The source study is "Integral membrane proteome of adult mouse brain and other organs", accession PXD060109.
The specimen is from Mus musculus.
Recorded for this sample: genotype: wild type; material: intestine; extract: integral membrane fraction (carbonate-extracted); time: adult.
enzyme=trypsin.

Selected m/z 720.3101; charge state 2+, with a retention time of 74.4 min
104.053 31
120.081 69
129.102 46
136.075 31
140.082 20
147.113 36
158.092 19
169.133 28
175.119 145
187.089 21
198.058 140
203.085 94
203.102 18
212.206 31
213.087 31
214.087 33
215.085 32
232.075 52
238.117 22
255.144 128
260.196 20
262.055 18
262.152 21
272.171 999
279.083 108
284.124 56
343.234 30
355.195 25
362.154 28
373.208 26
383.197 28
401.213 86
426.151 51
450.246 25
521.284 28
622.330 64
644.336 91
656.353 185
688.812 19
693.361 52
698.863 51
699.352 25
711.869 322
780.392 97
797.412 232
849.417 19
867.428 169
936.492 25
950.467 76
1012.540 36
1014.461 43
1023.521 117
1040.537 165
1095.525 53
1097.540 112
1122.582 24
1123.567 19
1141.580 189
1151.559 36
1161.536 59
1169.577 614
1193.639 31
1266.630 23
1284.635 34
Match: MM[+15.9949]FM[+15.9949]SSATAFQR (prob. 60%); M[+15.9949]MFM[+15.9949]SSATAFQR (prob. 40%)
These differ only in where the modification sits.
Species: Mus musculus
Precursor neutral mass: 1438.606 Da
Labelled peaks (top candidate): 867.428 (y(8)), 175.119 (y(1)), 1097.540 (y(10)-CH4SO), 279.083 (b(2)), 780.392 (y(7)), 950.467 (y(9)-CH4SO), 120.081 (immonium F), 622.330 (y(5)), 1161.536 (y(10)), 693.361 (y(6)), 426.151 (b(3)), 1014.461 (y(9)), 215.085 (b(2)-CH4SO), 104.053 (immonium M), 362.154 (b(3)-CH4SO), 521.284 (y(4)), 450.246 (y(3)), 158.092 (y(1)-NH3), 849.417 (y(8)-H2O)